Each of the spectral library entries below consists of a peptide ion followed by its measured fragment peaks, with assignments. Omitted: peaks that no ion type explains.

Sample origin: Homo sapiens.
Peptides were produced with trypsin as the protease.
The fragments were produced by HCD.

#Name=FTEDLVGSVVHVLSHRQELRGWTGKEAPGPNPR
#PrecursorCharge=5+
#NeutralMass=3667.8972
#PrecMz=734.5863
    120.081 : 590 <F immonium>
    173.129 : 401 <int LS-CO>
    201.124 : 362 <int LS>
    221.129 : 471 <a2>
    226.119 : 161 <int APG>
    227.067 : 87 <int ED-H2O>
    229.118 : 196 <int DL>
    231.115 : 218 <b2-H2O>
    245.077 : 225 <int ED>
    249.124 : 265 <b2>
    319.175 : 330 <y6²⁺>
    346.125 : 262 <int TED>
    358.161 : 181 <int EDL>
    360.156 : 99 <b3-H2O>
    459.211 : 101 <int TEDL>
    483.268 : 135 <y4>
    493.193 : 130 <b4>
    540.289 : 213 <y5>
    637.342 : 742 <y6>
    708.379 : 270 <y7>
    742.399 : 542 <b14²⁺>
    796.087 : 157 <y21³⁺>
    818.438 : 148 <y15²⁺>
    818.940 : 178 <y15²⁺ M+1>
    829.110 : 151 <y22³⁺>
    829.445 : 307 <y22³⁺ M+1>
    837.419 : 89 <y8>
    874.799 : 451 <y23³⁺>
    880.466 : 107 <b16-NH3²⁺>
    907.822 : 283 <y24³⁺>
    908.155 : 520 <y24³⁺ M+1>
    940.843 : 124 <y25³⁺>
    941.175 : 235 <y25³⁺ M+1>
    969.860 : 184 <y26³⁺>
    988.868 : 999 <y27³⁺>
    1021.889 : 280 <y28³⁺>
    1022.218 : 645 <y28³⁺ M+1>
Confidence: 99%

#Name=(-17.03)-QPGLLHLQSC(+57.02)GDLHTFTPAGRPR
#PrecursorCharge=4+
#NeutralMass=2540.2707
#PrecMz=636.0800
    110.072 : 701 <H immonium>
    120.082 : 320 <F immonium>
    175.120 : 166 <y1>
    209.093 : 147 <b2>
    223.156 : 230 <int LH-CO>
    242.150 : 63 <int LQ>
    251.151 : 624 <int LH>
    272.174 : 144 <y2>
    318.685 : 76 <y6-NH3²⁺>
    327.198 : 285 <y6²⁺>
    351.204 : 531 <a4>
    377.721 : 141 <y7²⁺>
    379.200 : 351 <b4>
    380.543 : 215 <y10³⁺>
    418.236 : 181 <y11³⁺>
    451.257 : 81 <y8²⁺>
    492.774 : 77 <y9-H2O²⁺>
    501.781 : 999 <y9²⁺>
    539.303 : 72 <y5-NH3>
    561.307 : 175 <y10-H2O²⁺>
    561.804 : 176 <y10-NH3²⁺>
    570.310 : 423 <y10²⁺>
    601.349 : 75 <a6>
    626.847 : 169 <y11²⁺>
    629.348 : 353 <b6>
    631.579 : 322 <p-H2O⁴⁺>
    631.828 : 189 <p-NH3⁴⁺>
    653.384 : 367 <y6>
    712.875 : 184 <y13²⁺>
    721.703 : 69 <y19³⁺>
    742.431 : 157 <b7>
    783.879 : 93 <y14-H2O²⁺>
    870.489 : 192 <b8>
    891.430 : 154 <y16-H2O²⁺>
    956.978 : 179 <y17²⁺>
    957.508 : 64 <b9>
Confidence: 99%